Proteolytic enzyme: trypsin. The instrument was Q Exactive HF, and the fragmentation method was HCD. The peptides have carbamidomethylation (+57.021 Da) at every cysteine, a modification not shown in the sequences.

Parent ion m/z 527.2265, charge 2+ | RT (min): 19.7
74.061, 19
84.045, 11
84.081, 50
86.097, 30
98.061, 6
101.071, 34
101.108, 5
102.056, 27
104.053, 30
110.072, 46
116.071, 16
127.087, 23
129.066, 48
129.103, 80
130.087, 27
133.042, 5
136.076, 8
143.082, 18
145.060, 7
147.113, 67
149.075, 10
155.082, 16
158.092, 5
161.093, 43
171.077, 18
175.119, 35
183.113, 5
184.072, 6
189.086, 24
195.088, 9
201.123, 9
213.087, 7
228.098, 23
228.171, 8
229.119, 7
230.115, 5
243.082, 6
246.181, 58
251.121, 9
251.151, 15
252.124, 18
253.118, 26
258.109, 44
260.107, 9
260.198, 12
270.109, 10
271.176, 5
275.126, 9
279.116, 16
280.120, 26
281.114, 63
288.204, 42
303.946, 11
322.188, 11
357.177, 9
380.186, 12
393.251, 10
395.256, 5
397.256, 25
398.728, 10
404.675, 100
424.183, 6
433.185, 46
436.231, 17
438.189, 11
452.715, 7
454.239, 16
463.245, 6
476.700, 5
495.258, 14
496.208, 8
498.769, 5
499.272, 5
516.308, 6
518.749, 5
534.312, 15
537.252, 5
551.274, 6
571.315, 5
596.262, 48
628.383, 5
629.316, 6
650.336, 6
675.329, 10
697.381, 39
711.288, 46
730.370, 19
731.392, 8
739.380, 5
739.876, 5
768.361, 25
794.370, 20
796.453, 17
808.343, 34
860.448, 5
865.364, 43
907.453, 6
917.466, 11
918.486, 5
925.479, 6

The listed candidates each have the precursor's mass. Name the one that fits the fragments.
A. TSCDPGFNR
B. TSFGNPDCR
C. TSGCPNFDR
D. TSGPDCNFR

Which one? D, TSGPDCNFR. Matching the b and y ions to the spectrum gives 6 for A, 5 for B, 7 for C and 11 for D.

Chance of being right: 99%
Ions assigned: 175.119 y1 | 322.188 y2 | 436.231 y3 | 596.262 y4 | 711.288 y5 | 808.343 y6 | 404.675 y6(2+) | 865.364 y7 | 433.185 y7(2+) | 476.700 y8(2+) | 189.086 b2 | 158.092 y1-17 | 424.183 y7-18(2+) | 171.077 b2-18 | 228.098 b3-18 | 74.061 a1 | 161.093 a2 | 270.109 int GPD | 133.042 immonium C(cam)